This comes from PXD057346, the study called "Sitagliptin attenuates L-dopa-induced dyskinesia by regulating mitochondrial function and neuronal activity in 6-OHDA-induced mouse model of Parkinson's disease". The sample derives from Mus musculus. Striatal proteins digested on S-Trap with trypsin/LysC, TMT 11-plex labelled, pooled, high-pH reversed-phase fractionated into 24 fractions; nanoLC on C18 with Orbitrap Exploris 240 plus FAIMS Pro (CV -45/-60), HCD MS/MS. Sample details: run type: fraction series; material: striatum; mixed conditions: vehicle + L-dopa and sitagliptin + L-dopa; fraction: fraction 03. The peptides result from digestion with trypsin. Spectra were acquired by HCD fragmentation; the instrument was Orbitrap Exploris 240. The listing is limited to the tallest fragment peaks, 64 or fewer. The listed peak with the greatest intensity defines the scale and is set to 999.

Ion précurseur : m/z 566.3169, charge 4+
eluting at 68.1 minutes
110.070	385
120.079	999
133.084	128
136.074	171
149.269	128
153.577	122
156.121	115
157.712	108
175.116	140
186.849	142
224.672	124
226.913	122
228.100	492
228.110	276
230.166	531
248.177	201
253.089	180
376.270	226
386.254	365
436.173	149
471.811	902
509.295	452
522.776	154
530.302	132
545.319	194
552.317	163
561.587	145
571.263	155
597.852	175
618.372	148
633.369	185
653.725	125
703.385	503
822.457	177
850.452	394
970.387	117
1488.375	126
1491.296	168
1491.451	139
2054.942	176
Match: [+229.1629]-VGPYGFFAHDPVK[+229.1629]LTR (0.90)
Modifications: a TMT 6/10/11-plex tag on the N-terminus and a TMT 6/10/11-plex tag on K13 | Molecular formula: C102[13C]8H166N24[15N]2O25 | Theoretical neutral mass: 2261.2727 Da | Explained intensity: 52% | Taxon: Mus musculus
Fragment matches: {"110.07": "H immonium", "120.08": "F immonium", "136.07": "Y immonium", "175.12": "y1", "230.17": "whole tag", "253.09": "int(HD)", "386.25": "b2", "471.81": "y6^2", "597.85": "y8^2", "633.37": "y9^2", "703.39": "b5", "822.46": "a6", "850.45": "b6"}